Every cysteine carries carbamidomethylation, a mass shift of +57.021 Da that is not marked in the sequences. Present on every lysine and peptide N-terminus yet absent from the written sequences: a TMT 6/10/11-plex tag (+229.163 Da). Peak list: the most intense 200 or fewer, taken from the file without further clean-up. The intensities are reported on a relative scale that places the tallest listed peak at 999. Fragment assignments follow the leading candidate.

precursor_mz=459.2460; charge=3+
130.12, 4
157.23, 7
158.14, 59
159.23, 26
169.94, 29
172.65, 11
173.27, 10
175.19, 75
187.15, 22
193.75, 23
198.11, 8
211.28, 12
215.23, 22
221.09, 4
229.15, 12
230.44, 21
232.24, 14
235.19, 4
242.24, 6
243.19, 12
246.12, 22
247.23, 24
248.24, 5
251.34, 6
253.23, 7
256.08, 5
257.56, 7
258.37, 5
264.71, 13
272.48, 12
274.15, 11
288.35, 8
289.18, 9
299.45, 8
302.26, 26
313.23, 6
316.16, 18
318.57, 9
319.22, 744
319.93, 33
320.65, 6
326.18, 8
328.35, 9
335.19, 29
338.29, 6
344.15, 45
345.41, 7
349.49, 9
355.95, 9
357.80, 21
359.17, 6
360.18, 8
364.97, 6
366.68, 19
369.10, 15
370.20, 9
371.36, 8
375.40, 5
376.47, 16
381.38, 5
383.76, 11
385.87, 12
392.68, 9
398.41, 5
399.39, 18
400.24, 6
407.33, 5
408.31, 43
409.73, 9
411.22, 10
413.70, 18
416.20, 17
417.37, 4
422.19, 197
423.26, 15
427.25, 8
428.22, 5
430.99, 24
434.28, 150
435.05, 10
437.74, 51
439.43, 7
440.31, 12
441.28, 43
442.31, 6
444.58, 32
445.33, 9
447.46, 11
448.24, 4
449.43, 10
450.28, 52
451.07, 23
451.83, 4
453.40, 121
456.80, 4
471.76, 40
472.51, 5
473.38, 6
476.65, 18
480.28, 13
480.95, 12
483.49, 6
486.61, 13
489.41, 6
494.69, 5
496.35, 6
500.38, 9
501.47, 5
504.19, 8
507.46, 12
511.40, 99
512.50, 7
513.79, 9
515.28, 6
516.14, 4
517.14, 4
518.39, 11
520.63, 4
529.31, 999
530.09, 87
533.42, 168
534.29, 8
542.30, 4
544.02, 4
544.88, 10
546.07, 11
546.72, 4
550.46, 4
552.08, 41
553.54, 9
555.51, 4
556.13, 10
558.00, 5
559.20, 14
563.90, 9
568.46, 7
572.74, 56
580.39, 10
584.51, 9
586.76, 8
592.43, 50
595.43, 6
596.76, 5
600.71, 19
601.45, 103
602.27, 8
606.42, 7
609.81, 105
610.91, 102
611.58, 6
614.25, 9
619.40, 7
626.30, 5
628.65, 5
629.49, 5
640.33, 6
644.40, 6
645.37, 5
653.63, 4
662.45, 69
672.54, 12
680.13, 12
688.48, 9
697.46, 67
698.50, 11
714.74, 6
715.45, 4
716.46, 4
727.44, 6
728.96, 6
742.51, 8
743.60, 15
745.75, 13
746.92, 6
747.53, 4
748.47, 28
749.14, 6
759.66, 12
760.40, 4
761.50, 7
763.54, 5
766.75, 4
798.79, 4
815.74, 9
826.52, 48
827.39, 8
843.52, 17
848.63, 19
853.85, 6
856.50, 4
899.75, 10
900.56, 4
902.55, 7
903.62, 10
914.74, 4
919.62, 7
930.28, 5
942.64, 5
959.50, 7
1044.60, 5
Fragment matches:
529.31 b7²⁺
319.22 y3
422.19 b5²⁺
533.42 y5
434.28 y4
453.40 prec-H2O³⁺
601.45 b9²⁺
511.40 b3-NH3
175.19 y1
662.45 y6
697.46 b4-NH3
158.14 y1-NH3
592.43 b9-H2O²⁺
826.52 b5-NH3
471.76 b6²⁺
302.26 y3-NH3
193.75 b1²⁺
215.23 y2-NH3
357.80 b4²⁺
698.50 b4-NH3 13C
827.39 b5-NH3 13C
534.29 y5 13C
512.50 b3-NH3 13C
Ranked matches:
- RAAWEVDSGR	0.99
Modifications: only the fixed ones
Precursor error: -3.3 ppm
Matched intensity: 59%
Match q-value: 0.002
Protein: Medium-chain specific acyl-CoA dehydrogenase, mitochondrial (Acadm, P45952)
Position in protein: 339-348
Protein's organism: Mus musculus
Residues whose order the peaks leave open: A2-W4, S8-G9

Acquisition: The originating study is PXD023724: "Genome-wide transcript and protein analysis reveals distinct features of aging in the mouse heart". The sample comes from Mus musculus. Experimental condition: strain: Diversity Outbred; material: heart; mixed in run: 10 mice of ages 6, 12 and 18 months, both sexes. Proteolytic enzyme: trypsin. MS/MS on Orbitrap Fusion, fragmentation by CID. Low-resolution MS/MS; allow 0.5 m/z on fragment masses.